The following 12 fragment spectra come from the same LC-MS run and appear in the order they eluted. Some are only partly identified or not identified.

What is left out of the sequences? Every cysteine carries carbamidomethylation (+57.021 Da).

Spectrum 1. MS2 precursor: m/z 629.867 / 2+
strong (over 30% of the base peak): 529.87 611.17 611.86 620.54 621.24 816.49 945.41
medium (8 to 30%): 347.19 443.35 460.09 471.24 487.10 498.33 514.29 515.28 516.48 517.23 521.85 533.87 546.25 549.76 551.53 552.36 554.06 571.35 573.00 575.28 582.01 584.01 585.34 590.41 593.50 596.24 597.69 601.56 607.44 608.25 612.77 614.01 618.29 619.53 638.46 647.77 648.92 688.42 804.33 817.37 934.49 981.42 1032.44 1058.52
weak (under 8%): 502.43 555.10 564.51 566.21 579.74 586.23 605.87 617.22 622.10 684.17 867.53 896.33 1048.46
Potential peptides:
#1 ISLEQLDLSLK (confidence 0.98)
Stretches of unproven order: I1-S2, D7-L8, S9-K11
Fragment matches:
ion	m/z
y3	347.19
y5	575.28
y6	688.42
y7	816.49
y8	945.41
y9	1058.52
y9²⁺	529.87
b5	571.35
b9-H2O	981.42
parent-H2O²⁺	620.54
y7 13C	817.37

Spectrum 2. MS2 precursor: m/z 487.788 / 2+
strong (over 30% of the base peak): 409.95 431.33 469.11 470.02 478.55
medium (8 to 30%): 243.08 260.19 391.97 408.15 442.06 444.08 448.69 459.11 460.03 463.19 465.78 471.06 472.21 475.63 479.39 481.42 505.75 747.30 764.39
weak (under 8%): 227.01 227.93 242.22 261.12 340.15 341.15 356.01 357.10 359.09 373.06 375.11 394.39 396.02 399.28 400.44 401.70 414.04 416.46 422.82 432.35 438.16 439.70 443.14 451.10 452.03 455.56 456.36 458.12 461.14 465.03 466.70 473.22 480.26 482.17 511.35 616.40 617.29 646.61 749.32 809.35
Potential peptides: not identified

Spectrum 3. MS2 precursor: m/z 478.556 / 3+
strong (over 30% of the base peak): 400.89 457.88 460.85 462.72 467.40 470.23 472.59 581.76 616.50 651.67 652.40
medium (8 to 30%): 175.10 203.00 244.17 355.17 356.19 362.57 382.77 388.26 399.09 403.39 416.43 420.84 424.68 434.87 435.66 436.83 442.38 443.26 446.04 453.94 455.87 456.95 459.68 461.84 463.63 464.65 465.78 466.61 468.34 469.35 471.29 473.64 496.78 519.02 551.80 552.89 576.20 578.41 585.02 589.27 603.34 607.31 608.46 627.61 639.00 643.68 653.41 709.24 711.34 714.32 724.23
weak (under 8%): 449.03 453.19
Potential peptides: unknown

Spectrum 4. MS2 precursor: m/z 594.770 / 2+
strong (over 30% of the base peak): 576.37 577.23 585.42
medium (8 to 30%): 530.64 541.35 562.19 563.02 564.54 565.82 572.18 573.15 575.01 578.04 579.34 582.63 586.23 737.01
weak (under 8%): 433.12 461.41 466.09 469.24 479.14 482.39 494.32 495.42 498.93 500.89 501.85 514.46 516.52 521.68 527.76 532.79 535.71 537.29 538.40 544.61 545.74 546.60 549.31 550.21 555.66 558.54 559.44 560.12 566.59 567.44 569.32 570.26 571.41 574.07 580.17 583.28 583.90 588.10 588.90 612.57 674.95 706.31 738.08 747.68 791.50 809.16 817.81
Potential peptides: unknown

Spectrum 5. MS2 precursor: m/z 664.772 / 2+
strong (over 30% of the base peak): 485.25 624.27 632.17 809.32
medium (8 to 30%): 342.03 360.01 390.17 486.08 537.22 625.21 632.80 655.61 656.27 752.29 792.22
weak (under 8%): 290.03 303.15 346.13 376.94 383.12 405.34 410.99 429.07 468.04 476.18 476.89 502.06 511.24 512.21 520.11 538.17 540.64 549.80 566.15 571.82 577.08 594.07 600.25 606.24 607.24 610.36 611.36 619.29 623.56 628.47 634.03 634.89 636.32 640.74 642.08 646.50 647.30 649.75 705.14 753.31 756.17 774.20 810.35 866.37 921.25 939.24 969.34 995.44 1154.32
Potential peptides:
#1 CEECGVGFSQR (confidence 0.80)
Fragment matches:
ion	m/z
y2	303.15
y3	390.17
y4	537.22
b2	290.03
b5	636.32
b7	792.22
b8	939.24
b10	1154.32
b7-H2O	774.20
b8-H2O	921.25
parent-H2O²⁺	655.61
y4 13C	538.17

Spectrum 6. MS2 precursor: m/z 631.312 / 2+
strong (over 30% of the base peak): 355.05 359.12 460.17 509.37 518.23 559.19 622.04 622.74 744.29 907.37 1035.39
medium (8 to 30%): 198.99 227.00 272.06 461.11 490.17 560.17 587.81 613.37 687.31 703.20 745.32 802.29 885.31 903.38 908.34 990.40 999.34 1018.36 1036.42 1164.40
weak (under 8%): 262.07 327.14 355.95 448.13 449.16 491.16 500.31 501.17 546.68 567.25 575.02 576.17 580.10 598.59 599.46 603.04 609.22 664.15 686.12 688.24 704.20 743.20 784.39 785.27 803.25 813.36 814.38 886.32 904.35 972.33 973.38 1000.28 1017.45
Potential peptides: unidentified

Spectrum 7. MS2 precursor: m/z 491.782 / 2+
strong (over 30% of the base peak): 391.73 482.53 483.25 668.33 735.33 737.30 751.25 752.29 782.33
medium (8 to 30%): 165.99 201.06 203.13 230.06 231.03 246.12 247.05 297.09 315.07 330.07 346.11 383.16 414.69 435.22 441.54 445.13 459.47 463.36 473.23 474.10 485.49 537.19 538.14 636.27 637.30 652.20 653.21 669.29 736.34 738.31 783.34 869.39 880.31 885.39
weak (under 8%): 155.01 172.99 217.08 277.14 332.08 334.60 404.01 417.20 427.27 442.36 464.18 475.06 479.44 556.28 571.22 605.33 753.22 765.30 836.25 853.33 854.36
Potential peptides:
#1 LSNPPIDVK (confidence 0.98)
Stretches of unproven order: P5-D7
Fragment matches:
ion	m/z
y2	246.12
y5	571.22
y6	668.33
y6²⁺	334.60
y7	782.33
y7²⁺	391.73
y8	869.39
y8²⁺	435.22
b2	201.06
b3	315.07
b7	737.30
b8	836.25
y5-H2O²⁺	277.14
y7-NH3	765.30
b3-H2O	297.09
b6-NH3	605.33
a2	172.99
parent-H2O²⁺	482.53
y6 13C	669.29
b7 13C	738.31
y7 13C	783.34

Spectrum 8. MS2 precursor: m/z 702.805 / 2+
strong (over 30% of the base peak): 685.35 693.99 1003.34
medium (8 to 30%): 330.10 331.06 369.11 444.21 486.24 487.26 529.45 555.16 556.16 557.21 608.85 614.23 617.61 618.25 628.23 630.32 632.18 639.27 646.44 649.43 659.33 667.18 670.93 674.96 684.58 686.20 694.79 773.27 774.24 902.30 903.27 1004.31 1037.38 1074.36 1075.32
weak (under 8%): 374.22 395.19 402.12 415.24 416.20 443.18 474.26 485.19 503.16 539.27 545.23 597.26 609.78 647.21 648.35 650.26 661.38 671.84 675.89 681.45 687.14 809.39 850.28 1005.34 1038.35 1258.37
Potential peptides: no confident match

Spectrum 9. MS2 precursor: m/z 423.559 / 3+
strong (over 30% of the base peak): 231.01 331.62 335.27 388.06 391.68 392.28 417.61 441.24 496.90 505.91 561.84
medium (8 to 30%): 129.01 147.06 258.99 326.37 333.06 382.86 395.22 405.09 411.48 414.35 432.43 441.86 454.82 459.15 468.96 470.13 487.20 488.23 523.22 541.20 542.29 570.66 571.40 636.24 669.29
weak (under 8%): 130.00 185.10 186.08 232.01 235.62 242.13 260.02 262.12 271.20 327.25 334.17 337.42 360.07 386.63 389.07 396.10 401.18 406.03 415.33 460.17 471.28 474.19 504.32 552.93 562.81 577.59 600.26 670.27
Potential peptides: no reliable match

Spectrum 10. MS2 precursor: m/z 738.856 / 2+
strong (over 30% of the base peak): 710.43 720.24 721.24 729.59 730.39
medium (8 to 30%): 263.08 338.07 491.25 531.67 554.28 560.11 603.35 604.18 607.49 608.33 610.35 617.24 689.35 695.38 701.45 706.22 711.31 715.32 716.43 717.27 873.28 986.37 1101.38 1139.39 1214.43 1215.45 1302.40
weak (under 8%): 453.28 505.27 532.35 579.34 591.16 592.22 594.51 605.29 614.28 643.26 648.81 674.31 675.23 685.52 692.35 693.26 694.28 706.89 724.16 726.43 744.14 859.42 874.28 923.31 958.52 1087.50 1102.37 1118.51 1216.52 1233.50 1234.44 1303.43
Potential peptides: no confident match

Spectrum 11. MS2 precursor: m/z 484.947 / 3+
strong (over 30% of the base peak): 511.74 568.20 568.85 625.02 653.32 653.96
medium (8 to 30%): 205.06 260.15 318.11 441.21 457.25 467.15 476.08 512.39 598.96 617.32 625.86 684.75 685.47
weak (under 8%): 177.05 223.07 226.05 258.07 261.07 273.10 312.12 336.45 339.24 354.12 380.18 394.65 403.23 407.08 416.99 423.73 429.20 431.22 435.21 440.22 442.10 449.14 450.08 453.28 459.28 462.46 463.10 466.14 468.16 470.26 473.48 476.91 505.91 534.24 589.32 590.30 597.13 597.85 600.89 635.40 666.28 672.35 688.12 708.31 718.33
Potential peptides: unknown

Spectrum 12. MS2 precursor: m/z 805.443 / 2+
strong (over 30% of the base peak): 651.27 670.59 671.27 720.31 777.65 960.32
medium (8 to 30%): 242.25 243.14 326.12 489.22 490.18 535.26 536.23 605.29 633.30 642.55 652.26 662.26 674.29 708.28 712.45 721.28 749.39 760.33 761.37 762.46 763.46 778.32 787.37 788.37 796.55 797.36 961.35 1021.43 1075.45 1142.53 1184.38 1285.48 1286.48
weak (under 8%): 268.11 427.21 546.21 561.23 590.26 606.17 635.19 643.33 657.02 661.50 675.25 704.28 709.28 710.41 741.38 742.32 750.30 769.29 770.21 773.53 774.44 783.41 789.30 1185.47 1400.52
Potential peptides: none found

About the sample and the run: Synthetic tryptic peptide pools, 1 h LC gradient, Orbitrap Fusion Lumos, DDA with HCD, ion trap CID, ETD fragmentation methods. Sample details: run type: standard; material: synthetic tryptic peptide pool. The spectra were recorded with CID fragmentation. Low-resolution MS/MS; allow 0.5 m/z on fragment masses. The sample consists of synthetic peptides.